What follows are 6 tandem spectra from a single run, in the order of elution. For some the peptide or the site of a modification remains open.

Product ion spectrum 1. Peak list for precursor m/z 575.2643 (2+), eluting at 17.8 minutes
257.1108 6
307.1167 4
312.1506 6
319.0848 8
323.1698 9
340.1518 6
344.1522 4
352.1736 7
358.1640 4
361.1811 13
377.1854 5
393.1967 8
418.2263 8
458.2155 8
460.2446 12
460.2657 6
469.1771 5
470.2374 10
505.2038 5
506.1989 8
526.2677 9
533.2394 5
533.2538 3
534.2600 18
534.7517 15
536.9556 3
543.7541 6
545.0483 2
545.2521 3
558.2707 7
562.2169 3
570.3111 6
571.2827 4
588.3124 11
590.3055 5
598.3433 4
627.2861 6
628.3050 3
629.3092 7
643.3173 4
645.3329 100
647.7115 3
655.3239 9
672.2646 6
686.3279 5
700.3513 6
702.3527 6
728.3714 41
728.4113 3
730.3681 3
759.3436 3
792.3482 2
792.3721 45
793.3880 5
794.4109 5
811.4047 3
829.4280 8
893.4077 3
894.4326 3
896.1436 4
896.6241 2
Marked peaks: 257.1108 -> b2, 323.1698 -> y6 2+, 340.1518 -> b3-H2O, 344.1522 -> y3-NH3, 358.1640 -> b3, 361.1811 -> y3, 460.2446 -> y4, 505.2038 -> b4, 562.2169 -> b5, 571.2827 -> y5-NH3, 588.3124 -> y5, 628.3050 -> y6-NH3, 645.3329 -> y6, 672.2646 -> b6-H2O, 728.3714 -> y7-CH4SO, 792.3721 -> y7, 893.4077 -> y8
Proposed peptides:
1. (fo)-DLTM(ox)GQVGER: 0.85
2. other: 0.15
Molecular formula: C45H76N14O19S
Order not shown by the fragments: D1-L2, G8-R10

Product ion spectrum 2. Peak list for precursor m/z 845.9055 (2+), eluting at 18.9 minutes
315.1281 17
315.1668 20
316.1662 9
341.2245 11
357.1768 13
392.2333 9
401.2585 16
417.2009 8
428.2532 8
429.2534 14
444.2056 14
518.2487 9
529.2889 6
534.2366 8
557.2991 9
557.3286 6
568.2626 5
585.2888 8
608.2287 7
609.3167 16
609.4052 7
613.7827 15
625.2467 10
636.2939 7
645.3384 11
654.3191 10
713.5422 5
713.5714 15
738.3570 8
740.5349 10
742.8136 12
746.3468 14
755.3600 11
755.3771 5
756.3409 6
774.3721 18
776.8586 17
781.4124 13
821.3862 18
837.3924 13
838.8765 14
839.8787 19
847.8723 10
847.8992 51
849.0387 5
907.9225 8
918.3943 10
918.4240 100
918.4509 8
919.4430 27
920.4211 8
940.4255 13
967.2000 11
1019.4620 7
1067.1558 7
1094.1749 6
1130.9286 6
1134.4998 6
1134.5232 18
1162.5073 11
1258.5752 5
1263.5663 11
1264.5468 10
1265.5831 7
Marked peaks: 315.1668 -> b3, 357.1768 -> int. NLE, 417.2009 -> y4-NH3, 428.2532 -> b4, 557.2991 -> b5, 636.2939 -> y6, 654.3191 -> b6-H2O, 755.3600 -> b7-H2O, 756.3409 -> b7-NH3, 821.3862 -> y8, 837.3924 -> precursor-NH3 2+, 918.4240 -> y9, 1019.4620 -> y10, 1134.4998 -> y11, 1263.5663 -> y12
Proposed peptides:
1. SLNLEDTPANDSSATR: 0.90
Molecular formula: C67H111N21O30
Order not shown by the fragments: S1-N3, A9-N10, D11-R16

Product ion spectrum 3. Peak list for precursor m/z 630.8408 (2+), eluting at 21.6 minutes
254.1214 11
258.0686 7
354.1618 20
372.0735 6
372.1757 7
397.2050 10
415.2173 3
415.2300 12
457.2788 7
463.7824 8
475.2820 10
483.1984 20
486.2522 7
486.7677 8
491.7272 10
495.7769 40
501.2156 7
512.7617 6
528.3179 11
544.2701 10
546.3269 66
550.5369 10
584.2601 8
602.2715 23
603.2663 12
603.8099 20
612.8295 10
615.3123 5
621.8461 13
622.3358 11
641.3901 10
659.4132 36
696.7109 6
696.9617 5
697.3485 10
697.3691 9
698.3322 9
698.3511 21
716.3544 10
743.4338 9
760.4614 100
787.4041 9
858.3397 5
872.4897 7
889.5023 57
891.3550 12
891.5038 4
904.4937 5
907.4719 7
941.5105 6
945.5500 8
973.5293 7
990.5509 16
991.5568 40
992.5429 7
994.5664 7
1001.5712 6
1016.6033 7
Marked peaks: 354.1618 -> b3-H2O, 372.1757 -> b3, 415.2173 -> int. ETIA, 457.2788 -> y4-H2O, 475.2820 -> y4, 486.7677 -> y9-H2O 2+, 495.7769 -> y9 2+, 501.2156 -> b4, 528.3179 -> y5-H2O, 546.3269 -> y5, 584.2601 -> b5-H2O, 602.2715 -> b5, 622.3358 -> precursor-NH3 2+, 641.3901 -> y6-H2O, 659.4132 -> y6, 697.3485 -> b6-H2O, 743.4338 -> y7-NH3, 760.4614 -> y7, 872.4897 -> y8-NH3, 889.5023 -> y8, 973.5293 -> y9-NH3, 990.5509 -> y9
Proposed peptides:
1. (fo)-EITETIAEAKK: 0.85
2. other: 0.15
Molecular formula: C54H93N13O21
Order not shown by the fragments: E1-I2, E8-K11

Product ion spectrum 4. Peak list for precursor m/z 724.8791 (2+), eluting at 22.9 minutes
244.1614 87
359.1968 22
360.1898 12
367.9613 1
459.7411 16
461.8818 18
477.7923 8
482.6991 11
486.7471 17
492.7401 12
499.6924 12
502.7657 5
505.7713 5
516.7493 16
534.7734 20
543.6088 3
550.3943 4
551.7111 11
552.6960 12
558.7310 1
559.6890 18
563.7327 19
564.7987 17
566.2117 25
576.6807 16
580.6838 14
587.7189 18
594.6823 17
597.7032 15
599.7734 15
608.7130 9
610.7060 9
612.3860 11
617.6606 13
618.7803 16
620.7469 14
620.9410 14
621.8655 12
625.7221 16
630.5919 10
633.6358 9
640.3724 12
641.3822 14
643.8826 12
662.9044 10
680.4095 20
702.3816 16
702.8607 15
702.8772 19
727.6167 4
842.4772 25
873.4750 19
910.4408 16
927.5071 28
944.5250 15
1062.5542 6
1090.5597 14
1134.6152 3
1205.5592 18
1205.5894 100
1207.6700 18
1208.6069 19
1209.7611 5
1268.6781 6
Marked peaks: no assignments
Proposed peptides: none found

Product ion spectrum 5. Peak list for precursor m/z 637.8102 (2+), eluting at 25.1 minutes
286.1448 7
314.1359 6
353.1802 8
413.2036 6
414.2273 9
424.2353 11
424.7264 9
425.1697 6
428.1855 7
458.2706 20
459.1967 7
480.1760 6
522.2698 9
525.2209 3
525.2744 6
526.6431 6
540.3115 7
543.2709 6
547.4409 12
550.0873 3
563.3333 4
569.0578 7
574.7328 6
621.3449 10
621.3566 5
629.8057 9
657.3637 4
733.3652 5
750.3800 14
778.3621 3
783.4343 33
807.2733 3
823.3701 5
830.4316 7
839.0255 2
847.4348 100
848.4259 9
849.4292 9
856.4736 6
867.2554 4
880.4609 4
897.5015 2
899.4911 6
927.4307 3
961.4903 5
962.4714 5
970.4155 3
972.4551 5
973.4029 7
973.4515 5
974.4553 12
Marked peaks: 286.1448 -> a3, 314.1359 -> b3, 413.2036 -> int. PEVS, 428.1855 -> b4, 458.2706 -> y4-CH4SO, 522.2698 -> y4, 525.2209 -> b5, 621.3449 -> y5, 733.3652 -> y6-NH3, 750.3800 -> y6, 783.4343 -> y7-CH4SO, 847.4348 -> y7, 961.4903 -> y8
Proposed peptides:
1. (fo)-GDINPEVSM(ox)IR: 0.80
2. other: 0.20

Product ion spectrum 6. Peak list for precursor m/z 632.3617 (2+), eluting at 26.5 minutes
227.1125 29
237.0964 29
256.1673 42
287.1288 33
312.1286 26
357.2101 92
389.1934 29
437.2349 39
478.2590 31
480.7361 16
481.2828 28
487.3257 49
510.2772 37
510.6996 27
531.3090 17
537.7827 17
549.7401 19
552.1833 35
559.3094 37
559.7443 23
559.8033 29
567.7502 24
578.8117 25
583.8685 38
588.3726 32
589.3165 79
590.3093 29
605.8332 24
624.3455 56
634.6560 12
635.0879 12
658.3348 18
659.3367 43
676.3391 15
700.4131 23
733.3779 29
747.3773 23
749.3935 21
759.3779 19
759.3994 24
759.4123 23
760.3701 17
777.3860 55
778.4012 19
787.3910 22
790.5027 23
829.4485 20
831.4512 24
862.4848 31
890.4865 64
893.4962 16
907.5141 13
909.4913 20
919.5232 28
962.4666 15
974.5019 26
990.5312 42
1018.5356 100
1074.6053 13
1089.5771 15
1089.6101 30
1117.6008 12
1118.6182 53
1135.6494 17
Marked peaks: 312.1286 -> b3-NH3, 357.2101 -> y3-NH3, 389.1934 -> b7 2+, 437.2349 -> b8-NH3 2+, 487.3257 -> y4, 559.3094 -> b10 2+, 588.3726 -> y5, 589.3165 -> b5, 658.3348 -> b6-H2O, 676.3391 -> b6, 749.3935 -> a7, 759.3779 -> b7-H2O, 760.3701 -> b7-NH3, 777.3860 -> b7, 862.4848 -> a8, 890.4865 -> b8, 1018.5356 -> b9, 1089.6101 -> a10, 1117.6008 -> b10
Proposed peptides:
1. (fo)-GSRFISTLQVK: 0.15
2. GS(fo)RFISTLQVK: 0.15
3. other: 0.70

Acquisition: Origin (species): Saccharomyces cerevisiae. Sample conditions: material: purified pol II–Prp40 FF4-6 complex; extract: size-exclusion enriched crosslinked peptides. Proteolytic enzyme: trypsin. Which instrument? timsTOF SCP.